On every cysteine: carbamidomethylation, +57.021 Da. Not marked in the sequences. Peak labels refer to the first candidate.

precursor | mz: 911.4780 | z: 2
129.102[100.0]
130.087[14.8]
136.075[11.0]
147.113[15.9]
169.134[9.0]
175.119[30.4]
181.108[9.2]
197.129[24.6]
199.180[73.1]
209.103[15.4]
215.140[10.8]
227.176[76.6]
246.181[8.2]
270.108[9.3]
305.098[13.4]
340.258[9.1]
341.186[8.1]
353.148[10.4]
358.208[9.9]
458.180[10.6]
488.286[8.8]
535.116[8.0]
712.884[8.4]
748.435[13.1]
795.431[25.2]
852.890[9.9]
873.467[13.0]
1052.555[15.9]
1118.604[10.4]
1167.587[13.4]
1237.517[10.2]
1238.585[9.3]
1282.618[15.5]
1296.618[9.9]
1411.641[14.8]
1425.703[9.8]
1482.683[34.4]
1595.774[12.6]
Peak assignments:
  147.113 y1 +K
  246.181 y2 +V
  1052.555 y9
  1167.587 y10 +D
  1282.618 y11 +D
  1411.641 y12 +E
  1482.683 y13 +A
  1595.774 y14 +L
  227.176 b2 +IL
  340.258 b3 +L
  129.102 y1-H2O
  130.087 y1-NH3
  199.180 a2
Putative peptide: ILLAEDDDSMRGFLVK
Conf.: 99%
Next best: n/a
Modified residues: none | Elemental formula: C80H132N20O26S | Calculated mass: 1820.9342 Da | Mass error: +4.0 ppm | Precursor neutral mass: 1820.941 Da | Residues the ladder does not order: D8-L14

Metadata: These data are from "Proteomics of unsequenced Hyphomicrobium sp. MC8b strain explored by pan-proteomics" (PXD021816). Organism(s): Hyphomicrobium sp. MC8b. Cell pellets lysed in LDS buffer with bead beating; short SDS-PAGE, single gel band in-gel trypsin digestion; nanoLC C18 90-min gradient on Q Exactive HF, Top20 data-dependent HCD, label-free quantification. Protease for the digest: trypsin. Spectrometer: Q Exactive HF.